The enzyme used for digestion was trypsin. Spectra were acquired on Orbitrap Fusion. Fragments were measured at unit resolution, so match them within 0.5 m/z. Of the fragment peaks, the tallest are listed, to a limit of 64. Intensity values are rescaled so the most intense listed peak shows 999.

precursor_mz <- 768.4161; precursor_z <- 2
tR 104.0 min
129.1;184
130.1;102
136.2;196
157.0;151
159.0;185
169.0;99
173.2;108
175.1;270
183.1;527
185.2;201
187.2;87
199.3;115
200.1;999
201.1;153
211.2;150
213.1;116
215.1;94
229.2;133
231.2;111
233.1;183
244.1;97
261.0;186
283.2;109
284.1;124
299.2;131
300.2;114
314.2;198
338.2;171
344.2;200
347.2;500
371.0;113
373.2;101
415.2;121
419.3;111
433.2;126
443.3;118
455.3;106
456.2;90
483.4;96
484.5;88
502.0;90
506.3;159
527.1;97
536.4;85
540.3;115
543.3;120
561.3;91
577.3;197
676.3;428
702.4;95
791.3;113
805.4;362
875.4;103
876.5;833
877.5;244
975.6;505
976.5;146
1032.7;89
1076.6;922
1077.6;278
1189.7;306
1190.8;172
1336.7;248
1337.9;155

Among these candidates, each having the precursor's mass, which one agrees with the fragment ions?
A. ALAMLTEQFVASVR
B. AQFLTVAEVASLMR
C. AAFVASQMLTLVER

AQFLTVAEVASLMR (B). b and y ions with a match: 3 for A, 14 for B and 2 for C.

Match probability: 99%
Peak assignments: y1 (175.1), b2-NH3 (183.1), b2 (200.1), b3 (347.2), y3 (419.3), b4-NH3 (443.3), y4 (506.3), b5-H2O (543.3), b5 (561.3), y5 (577.3), y6 (676.3), y7 (805.4), y8 (876.5), y8 isotope (877.5), y9 (975.6), y9 isotope (976.5), y10 (1076.6), y10 isotope (1077.6), y11 (1189.7), y11 isotope (1190.8), y12 (1336.7), y12 isotope (1337.9)